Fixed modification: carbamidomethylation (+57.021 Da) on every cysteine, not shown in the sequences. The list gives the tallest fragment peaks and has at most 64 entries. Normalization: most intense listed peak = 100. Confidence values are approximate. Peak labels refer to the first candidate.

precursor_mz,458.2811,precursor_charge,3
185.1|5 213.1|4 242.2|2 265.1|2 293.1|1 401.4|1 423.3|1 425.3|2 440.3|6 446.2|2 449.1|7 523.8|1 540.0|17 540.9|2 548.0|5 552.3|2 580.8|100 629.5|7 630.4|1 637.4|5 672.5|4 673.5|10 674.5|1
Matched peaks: 580.8 y13(2+) | 637.4 y14(2+) | 213.1 b2 | 185.1 a2 | 242.2 a3
Leading candidate: VIGGGLPVGAFGGK[+8.0142]K[+8.0142]
Confidence: leaning, 80%
Runners-up: none found
Measured neutral mass: 1371.821 Da

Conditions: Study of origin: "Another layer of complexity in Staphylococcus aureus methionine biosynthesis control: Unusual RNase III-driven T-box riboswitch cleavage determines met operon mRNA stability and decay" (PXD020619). The specimen is from Staphylococcus aureus subsp. aureus str. Newman. The proteins were cleaved with trypsin. Fragmented by CID. Fragment tolerance: 0.5 m/z.